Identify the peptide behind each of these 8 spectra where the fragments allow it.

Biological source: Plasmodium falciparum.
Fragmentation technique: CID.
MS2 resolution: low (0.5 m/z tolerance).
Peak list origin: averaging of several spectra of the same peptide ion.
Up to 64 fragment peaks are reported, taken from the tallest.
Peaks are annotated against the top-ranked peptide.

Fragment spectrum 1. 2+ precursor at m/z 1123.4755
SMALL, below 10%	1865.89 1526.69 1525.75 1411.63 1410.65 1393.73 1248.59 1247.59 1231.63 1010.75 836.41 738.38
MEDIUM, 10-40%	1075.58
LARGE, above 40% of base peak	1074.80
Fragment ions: y10 (1247.59); y11 (1410.65); y12 (1525.75); b6 (836.41); y11-NH3 (1393.73); y16-H3PO4 2+ (1010.75); b6-H3PO4 (738.38); b10-H3PO4 (1231.63); p-H3PO4 2+ (1074.80); y10 isotope (1248.59); y11 isotope (1411.63); y12 isotope (1526.69)
Assignment: KYYS[Phospho]VDYSNENNEYIHK (very likely, 85%)
Theoretical neutral mass: 2244.9365 Da; Cleavages seen: 3 of 16

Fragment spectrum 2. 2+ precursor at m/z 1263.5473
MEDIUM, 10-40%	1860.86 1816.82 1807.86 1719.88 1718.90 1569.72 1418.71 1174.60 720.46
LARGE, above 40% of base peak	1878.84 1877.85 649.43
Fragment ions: y5 (649.43); y6 (720.46); y14 (1816.82); b15 (1877.85); y12-H3PO4 (1418.71); y14-H3PO4 (1718.90); b15-NH3 (1860.86); y14-H3PO4 isotope (1719.88); b15 isotope (1878.84)
Assignment: FGNIYDYHYEHETHAPLS[Phospho]PR (toss-up, 60%)

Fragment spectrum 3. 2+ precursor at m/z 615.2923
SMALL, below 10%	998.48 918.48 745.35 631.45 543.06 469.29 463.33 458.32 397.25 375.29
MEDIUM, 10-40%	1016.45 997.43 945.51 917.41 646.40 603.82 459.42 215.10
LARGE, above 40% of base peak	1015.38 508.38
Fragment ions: y4 (463.33); y9 (1015.38); y9 2+ (508.38); b2 (215.10); y6-H3PO4 (646.40); y9-H3PO4 (917.41); y9-H2O (997.43); y9-H3PO4 2+ (459.42); b5-NH3 (469.29); a5 (458.32); y9-H3PO4 isotope (918.48); y9 isotope (1016.45)
Assignment: TLASLNS[Phospho]TNTK (long shot, 35%); or TLAS[Phospho]LNSTNTK (long shot, 20%); or TLASLNSTNT[Phospho]K (long shot, 15%); or TLASLNST[Phospho]NTK (long shot, 15%)

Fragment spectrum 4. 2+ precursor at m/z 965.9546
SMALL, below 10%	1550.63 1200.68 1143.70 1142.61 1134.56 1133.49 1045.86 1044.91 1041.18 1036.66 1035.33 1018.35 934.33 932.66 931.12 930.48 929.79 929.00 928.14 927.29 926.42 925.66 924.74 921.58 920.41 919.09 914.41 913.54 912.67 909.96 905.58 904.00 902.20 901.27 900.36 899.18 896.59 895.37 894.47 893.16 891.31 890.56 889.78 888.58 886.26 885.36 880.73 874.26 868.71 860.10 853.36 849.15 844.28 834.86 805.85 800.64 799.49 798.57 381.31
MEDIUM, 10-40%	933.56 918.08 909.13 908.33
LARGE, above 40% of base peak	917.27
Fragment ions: y7 (798.57); y8 (913.54); b8 (1018.35); b9 (1133.49); y8-H2O (895.37); b7-H2O (885.36); b8-H3PO4 (920.41); b9-H3PO4 (1035.33); p-H3PO4 2+ (917.27); y7 isotope (799.49); b7-H2O isotope (886.26); b9 isotope (1134.56)
Assignment: HKDS[Phospho]KINDDHINISSK (very likely, 90%)
Theoretical neutral mass: 1929.8946 Da; Cleavages seen: 2 of 15

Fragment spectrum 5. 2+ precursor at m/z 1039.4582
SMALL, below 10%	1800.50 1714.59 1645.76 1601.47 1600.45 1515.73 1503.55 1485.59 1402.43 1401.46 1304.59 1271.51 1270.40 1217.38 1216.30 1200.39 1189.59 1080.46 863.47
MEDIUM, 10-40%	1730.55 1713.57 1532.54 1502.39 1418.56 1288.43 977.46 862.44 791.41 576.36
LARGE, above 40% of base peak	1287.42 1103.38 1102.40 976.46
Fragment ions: y5 (576.36); y7 (791.41); y8 (862.44); y9 (976.46); y11 (1189.59); y12 (1304.59); y13 (1418.56); y14 (1532.54); y15 (1645.76); b9 (1102.40); b10 (1216.30); b11 (1287.42); b12 (1401.46); b13 (1502.39); b15 (1730.55); y14-NH3 (1515.73); b11-NH3 (1270.40); b13-NH3 (1485.59); b14-NH3 (1600.45); b15-NH3 (1713.57); b16-NH3 (1800.50); y8 isotope (863.47); y9 isotope (977.46); b9 isotope (1103.38); b10 isotope (1217.38); b11-NH3 isotope (1271.51); b11 isotope (1288.43); b12 isotope (1402.43); b13 isotope (1503.55); b15-NH3 isotope (1714.59)
Assignment: [Acetyl]-M[Oxidation]ENLNNDNVNANTDISNK (near certain, 99%)
Theoretical neutral mass: 2076.9018 Da; Cleavages seen: 11 of 17

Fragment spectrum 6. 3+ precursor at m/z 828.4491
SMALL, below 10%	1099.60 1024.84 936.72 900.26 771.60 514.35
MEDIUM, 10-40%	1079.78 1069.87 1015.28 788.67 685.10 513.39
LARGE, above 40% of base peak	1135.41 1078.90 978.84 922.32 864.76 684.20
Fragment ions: y4 (513.39); y11 2+ (684.20); y14 2+ (864.76); y15 2+ (922.32); y16 2+ (978.84); y18 2+ (1078.90); y19 2+ (1135.41); b10-H2O (1099.60); y18-H2O 2+ or y18-NH3 2+ (1069.87); y4 isotope (514.35)
Assignment: TLIEALDTMEPPKRPYDKPLR (very likely, 90%)
Theoretical neutral mass: 2482.3254 Da; Cleavages seen: 7 of 20

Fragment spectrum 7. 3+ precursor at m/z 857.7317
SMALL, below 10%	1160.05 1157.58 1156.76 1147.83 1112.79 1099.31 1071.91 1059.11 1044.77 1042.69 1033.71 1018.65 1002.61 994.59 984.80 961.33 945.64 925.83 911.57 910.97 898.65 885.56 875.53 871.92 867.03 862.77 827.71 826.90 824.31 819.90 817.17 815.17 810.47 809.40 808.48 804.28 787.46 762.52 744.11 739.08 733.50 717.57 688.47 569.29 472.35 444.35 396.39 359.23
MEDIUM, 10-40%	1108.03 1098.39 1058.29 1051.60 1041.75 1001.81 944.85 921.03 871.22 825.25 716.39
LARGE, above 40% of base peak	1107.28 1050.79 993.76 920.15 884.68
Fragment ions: y8 (1098.39); y15 2+ (884.68); y16 2+ (920.15); y17 2+ (993.76); y18 2+ (1050.79); y19 2+ (1107.28); y20 2+ (1156.76); b4 (359.23); b5 (472.35); b7 (733.50); b8 (804.28); y16-H3PO4 2+ (871.22); y17-H3PO4 2+ (944.85); y18-H3PO4 2+ (1001.81); y19-H3PO4 2+ (1058.29); y20-H3PO4 2+ (1108.03); b6-NH3 (569.29); b7-NH3 (716.39); p-H3PO4 3+ (825.25); b7-NH3 isotope (717.57); y8 isotope (1099.31)
Assignment: AGMVLNFAPSAVVSEC[Carbamidomethyl]KS[Phospho]VEMHK (toss-up, 50%); or AGMVLNFAPSAVVS[Phospho]EC[Carbamidomethyl]KSVEMHK (long shot, 35%)

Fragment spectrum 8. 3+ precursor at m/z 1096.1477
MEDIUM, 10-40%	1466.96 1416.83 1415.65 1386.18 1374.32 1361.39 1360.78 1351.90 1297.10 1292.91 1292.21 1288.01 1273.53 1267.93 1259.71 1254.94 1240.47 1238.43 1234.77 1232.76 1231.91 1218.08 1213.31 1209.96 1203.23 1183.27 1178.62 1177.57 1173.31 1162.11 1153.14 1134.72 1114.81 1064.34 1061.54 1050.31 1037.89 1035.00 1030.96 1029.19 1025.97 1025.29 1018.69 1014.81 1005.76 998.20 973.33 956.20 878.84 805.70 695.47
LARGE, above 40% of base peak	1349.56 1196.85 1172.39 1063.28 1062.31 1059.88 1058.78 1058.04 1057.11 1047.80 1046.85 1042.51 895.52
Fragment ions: y5 (695.47); y7 (895.52); y8 (1058.78); y11 (1415.65); b10 (1349.56); b12 2+ (805.70); b16 2+ (1058.04); b18 2+ (1196.85); b19 2+ (1240.47); b21 2+ (1360.78); y9 or y18 2+ (1172.39); y8 isotope (1059.88)
Assignment: Y[Phospho]LTERSNLEYMEYVNENYSLQEQYK (long shot, 30%); or YLTERS[Phospho]NLEYMEYVNENYSLQEQYK (long shot, 20%); or YLTERSNLEY[Phospho]MEYVNENYSLQEQYK (long shot, 15%); or YLT[Phospho]ERSNLEYMEYVNENYSLQEQYK (long shot, 15%)